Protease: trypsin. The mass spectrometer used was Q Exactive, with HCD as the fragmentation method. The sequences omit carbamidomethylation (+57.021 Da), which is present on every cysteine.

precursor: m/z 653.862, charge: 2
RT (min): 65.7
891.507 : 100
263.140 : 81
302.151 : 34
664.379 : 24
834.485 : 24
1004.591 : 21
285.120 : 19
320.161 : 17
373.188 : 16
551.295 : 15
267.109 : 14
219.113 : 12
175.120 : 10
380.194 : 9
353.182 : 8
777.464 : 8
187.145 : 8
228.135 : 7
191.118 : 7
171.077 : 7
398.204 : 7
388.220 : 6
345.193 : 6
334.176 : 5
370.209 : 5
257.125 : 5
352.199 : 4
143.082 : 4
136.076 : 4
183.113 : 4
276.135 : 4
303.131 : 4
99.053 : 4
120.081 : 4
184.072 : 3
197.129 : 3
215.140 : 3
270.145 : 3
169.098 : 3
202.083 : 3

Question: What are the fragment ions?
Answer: 891.51 y8 | 664.38 y5 | 834.49 y7 | 1004.59 y9 | 285.12 b4-H2O | 551.30 y4 | 175.12 y1 | 777.46 y6 | 187.15 TL-CO internal | 228.14 LGG internal | 398.20 b5-H2O | 136.08 imm. Y | 303.13 b4 | 184.07 b3-H2O | 197.13 TL-H2O internal | 215.14 TL internal | 202.08 b3

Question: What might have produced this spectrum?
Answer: GGSTLGGIIYNVR
How sure: 99%

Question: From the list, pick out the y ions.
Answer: y1, y4, y5, y6, y7, y8 and y9.

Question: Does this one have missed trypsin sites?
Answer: None.